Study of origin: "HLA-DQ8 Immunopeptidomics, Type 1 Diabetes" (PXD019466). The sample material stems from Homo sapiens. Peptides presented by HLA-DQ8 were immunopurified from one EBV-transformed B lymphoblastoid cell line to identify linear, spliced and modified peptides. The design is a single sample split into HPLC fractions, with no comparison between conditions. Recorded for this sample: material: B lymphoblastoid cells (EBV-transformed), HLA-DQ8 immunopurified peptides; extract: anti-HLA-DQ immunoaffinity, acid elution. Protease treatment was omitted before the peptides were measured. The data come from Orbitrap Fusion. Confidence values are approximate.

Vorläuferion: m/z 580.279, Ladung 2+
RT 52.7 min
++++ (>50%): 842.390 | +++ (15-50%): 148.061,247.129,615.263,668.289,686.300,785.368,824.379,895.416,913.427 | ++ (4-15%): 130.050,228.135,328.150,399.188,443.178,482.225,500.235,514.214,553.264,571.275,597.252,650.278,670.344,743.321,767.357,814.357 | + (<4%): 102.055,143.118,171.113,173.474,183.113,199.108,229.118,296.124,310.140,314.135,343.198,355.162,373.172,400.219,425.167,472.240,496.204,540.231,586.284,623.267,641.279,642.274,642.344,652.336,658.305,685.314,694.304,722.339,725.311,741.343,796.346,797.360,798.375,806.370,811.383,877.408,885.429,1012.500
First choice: DPTEATAVGAVE 0.99
Modifications: none
Calculated mass: 1158.5404 Da
Share of listed intensity explained: 83%
Bond coverage: 9 of 11
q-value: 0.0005
From protein: Pyruvate kinase PKM (PKM, P14618)
Position in protein: 407-418
Taxon: Homo sapiens
Neutral mass: 1158.543 Da
Peak assignments:
- 102.055: imm E
- 130.050: y1-H2O
- 143.118: int. AV-CO
- 148.061: y1
- 171.113: int. AV
- 199.108: int. PT
- 228.135: int. AVG
- 229.118: y2-H2O
- 247.129: y2
- 296.124: b3-H2O
- 310.140: int. PTE-H2O
- 314.135: b3
- 328.150: int. PTE
- 343.198: int. ATAV
- 373.172: int. EATA
- 399.188: int. PTEA
- 425.167: b4-H2O
- 443.178: b4
- 496.204: b5-H2O
- 500.235: int. PTEAT
- 514.214: b5
- 571.275: precursor-H2O(2+)
- 597.252: b6-H2O
- 615.263: b6
- 658.305: a7
- 668.289: b7-H2O
- 686.300: b7
- 767.357: b8-H2O
- 785.368: b8
- 824.379: b9-H2O
- 842.390: b9
- 885.429: a10
- 895.416: b10-H2O
- 913.427: b10
- 1012.500: b11